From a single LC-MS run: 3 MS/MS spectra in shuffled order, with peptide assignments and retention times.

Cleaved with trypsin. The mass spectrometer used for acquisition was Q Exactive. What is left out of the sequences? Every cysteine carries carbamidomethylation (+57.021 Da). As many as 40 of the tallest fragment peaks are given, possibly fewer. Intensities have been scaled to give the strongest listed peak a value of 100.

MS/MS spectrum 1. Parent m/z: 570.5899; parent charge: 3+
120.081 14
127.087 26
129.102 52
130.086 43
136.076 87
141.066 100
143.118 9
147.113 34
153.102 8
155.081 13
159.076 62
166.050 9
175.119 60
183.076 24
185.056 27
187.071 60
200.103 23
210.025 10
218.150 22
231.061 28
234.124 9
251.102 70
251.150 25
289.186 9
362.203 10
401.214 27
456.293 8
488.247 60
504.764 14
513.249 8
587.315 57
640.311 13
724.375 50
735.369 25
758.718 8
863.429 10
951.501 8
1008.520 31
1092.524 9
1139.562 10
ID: ADDDGPMGNIHVSPER [0.99]
Labelled peaks: {"y1": 175.12, "y3": 401.21, "y4": 488.25, "y5": 587.32, "y6": 724.38, "y8": 951.50, "y9": 1008.52, "y9 2+": 504.76, "y10": 1139.56, "b2": 187.07, "a2": 159.08, "internal-PMGNI": 513.25}
Elution time: 51.7 minutes

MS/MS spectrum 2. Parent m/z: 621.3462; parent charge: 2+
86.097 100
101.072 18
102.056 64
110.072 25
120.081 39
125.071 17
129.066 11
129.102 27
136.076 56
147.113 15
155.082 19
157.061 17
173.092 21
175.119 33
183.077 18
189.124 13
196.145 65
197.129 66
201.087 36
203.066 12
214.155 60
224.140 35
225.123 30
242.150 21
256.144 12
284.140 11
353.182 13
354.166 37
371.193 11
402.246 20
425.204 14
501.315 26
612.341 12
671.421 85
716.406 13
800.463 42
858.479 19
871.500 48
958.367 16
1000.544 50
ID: QLEAEGLVNLR [0.99]
Labelled peaks: {"y1": 175.12, "y3": 402.25, "y4": 501.32, "y6": 671.42, "y7": 800.46, "y8": 871.50, "y9": 1000.54, "b2": 242.15, "b3": 371.19, "b2-H2O": 224.14, "b2-NH3": 225.12, "b3-H2O": 353.18, "b3-NH3": 354.17, "b4-NH3": 425.20, "a1": 101.07, "a2": 214.16, "precursor-H2O 2+": 612.34, "internal-EA-CO": 173.09, "internal-EA-H2O": 183.08, "internal-EA": 201.09, "immonium L/I": 86.10, "immonium E": 102.06}
Elution time: 67.1 minutes

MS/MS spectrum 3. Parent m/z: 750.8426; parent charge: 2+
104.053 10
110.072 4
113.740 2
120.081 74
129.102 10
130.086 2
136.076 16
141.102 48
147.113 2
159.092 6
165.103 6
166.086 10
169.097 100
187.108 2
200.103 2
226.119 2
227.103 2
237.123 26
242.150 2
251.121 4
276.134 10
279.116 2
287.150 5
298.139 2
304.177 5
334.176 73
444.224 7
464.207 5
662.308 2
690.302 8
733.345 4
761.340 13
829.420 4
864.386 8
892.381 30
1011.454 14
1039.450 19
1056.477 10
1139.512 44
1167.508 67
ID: FRCPEAMFQPAF [0.99]
Labelled peaks: {"y1": 166.09, "y2": 237.12, "y3": 334.18, "b2": 304.18, "b3": 464.21, "b5": 690.30, "b6": 761.34, "b7": 892.38, "b8": 1039.45, "b9": 1167.51, "y4-H2O": 444.22, "b2-NH3": 287.15, "a5": 662.31, "a6": 733.35, "a7": 864.39, "a8": 1011.45, "a9": 1139.51, "internal-PA-CO": 141.10, "internal-PA": 169.10, "internal-QP": 226.12, "internal-PE": 227.10, "internal-MF-CO": 251.12, "internal-FQ": 276.13, "internal-MF": 279.12, "internal-PEA": 298.14, "immonium M": 104.05, "immonium F": 120.08}
Elution time: 82.5 minutes